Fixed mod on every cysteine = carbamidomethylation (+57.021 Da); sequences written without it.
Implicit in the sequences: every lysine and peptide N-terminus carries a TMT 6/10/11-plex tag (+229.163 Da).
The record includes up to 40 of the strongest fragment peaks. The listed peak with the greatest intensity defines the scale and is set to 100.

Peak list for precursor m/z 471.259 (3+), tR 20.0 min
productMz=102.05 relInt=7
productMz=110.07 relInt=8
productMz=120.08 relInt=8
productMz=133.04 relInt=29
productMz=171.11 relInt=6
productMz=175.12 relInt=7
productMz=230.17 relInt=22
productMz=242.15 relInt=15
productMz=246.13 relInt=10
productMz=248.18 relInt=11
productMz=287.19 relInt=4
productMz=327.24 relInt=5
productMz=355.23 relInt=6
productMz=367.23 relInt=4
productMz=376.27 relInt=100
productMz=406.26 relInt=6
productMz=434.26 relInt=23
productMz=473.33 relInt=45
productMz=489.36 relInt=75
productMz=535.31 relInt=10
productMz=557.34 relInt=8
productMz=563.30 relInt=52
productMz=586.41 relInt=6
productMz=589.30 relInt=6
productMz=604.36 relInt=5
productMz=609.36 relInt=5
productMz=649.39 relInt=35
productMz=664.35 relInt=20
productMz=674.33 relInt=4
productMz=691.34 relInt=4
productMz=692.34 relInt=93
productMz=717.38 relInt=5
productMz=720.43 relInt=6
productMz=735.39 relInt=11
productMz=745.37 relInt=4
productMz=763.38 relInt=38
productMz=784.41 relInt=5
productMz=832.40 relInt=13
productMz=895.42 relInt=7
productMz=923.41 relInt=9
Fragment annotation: 376.27 = y1 +K | 489.36 = y2 +L | 649.39 = y3 +C | 720.43 = y4 +A | 287.19 = b1 +G | 434.26 = b2 +F | 563.30 = b3 +E | 692.34 = b4 +E | 763.38 = b5 +A | 923.41 = b6 +C | 674.33 = b4-H2O | 745.37 = b5-H2O | 406.26 = a2 | 535.31 = a3 | 664.35 = a4 | 735.39 = a5 | 895.42 = a6 | 102.05 = imm E | 120.08 = imm F | 133.04 = imm C(cam) | 230.17 = whole tag
Sequences that fit:
1. GFEEACLK (confidence 99%)
Bond coverage: 7 of 7 | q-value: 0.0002 | Observed mass: 1410.755 Da | Residues the ladder does not order: none

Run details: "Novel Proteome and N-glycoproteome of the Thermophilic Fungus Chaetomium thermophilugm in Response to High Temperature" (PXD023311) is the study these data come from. Source species: Thermochaetoides thermophila. The sample: strain: CGMCC 3.17990; material: mycelium; medium: CCM medium; time: 3 days growth; temperature: 30, 50 and 55 °C mixed in one TMT set; fraction: 15. The digesting enzyme was trypsin. For these measurements the instrument was Q Exactive Plus and fragmentation was done by HCD.